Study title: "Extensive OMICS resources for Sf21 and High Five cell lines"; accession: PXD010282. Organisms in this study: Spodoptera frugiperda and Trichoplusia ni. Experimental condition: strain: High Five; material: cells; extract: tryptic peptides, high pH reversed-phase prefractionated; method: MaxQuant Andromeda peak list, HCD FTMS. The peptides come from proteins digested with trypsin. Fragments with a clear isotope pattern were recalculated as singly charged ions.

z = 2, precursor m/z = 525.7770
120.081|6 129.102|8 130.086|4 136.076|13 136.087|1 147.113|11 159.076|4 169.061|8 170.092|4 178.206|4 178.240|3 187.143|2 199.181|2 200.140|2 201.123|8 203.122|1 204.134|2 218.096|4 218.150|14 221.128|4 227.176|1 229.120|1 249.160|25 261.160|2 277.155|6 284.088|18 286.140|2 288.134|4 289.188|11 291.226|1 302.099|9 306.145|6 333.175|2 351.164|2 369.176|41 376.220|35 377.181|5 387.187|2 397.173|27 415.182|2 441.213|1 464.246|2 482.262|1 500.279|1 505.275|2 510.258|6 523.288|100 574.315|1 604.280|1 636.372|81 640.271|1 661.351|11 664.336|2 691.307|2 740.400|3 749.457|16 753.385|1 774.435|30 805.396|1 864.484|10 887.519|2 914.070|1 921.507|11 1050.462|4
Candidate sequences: {"EGDLLFSAAK": "99%"}
Formula: C47H75N11O16; Monoisotopic mass: 1049.5393 Da; Precursor mass error: +0.1 ppm; Explained intensity: 69%; Cleavages seen: 9 of 9; Measured neutral mass: 1049.539 Da
Identified fragments: {"120.08": "imm. F", "129.10": "y1-H2O+", "130.09": "y1-NH3+", "147.11": "y1+", "159.08": "a2+", "169.06": "b2-H2O+", "199.18": "internal-LL-CO", "200.14": "y2-H2O+", "201.12": "y2-NH3+", "218.15": "y2+", "227.18": "internal-LL", "229.12": "internal-DL", "261.16": "internal-LF", "284.09": "b3-H2O+", "286.14": "internal-GDL", "288.13": "internal-FSA-H2O", "289.19": "y3+", "302.10": "b3+", "306.15": "internal-FSA", "376.22": "y4+", "377.18": "internal-FSAA", "387.19": "a4+", "397.17": "b4-H2O+", "415.18": "b4+", "505.28": "y5-H2O+", "510.26": "b5-H2O+", "523.29": "y5+", "636.37": "y6+", "749.46": "y7+", "864.48": "y8+", "921.51": "y9+"}